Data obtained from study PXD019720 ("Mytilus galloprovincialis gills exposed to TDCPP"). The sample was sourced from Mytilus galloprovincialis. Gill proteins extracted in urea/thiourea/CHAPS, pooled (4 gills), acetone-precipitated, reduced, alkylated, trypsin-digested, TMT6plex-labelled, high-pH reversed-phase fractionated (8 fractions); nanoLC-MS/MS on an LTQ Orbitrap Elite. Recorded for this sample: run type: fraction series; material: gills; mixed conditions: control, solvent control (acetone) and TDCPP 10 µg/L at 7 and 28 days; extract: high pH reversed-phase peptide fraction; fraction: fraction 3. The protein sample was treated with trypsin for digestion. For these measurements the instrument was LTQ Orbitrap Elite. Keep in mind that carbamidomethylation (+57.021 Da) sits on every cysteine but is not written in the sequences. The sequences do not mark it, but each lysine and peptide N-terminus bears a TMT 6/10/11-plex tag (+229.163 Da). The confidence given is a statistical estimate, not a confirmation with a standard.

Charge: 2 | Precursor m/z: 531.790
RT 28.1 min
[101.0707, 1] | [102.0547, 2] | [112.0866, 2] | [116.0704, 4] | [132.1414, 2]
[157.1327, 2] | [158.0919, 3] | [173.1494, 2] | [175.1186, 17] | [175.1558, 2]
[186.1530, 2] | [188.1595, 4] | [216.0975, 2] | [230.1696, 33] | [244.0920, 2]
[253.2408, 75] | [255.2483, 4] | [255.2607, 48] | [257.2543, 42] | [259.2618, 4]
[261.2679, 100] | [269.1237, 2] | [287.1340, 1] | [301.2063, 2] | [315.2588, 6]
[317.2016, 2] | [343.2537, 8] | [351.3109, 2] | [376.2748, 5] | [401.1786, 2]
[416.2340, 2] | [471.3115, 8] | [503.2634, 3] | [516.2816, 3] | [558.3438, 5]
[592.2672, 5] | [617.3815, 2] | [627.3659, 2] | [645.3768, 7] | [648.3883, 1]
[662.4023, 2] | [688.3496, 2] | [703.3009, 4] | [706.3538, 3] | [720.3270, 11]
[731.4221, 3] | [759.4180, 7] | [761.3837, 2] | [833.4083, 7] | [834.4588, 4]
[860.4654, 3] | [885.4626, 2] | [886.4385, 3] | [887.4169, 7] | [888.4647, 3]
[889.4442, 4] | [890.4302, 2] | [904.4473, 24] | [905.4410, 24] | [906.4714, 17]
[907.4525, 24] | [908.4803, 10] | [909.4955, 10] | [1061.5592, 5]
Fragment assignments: y1 at 175.1186; y5 at 592.2672; y6 at 720.3270; b1 at 343.2537; b2 at 471.3115; b3 at 558.3438; b4 at 645.3768; b5 at 759.4180; b6 at 888.4647; y1-NH3 at 158.0919; y2-NH3 at 287.1340; y3-NH3 at 401.1786; y6-NH3 at 703.3009; b4-H2O at 627.3659; a1 at 315.2588; a4 at 617.3815; a5 at 731.4221; a6 at 860.4654; Q immonium at 101.0707; E immonium at 102.0547; R-NH3 immonium at 112.0866; whole tag at 230.1696
Possible identities:
  LQSSNER (confidence 0.90)
Molecular formula: C40[13C]4H76N13[15N]O16 | Intensity explained: 22% | Residues whose order the peaks leave open: none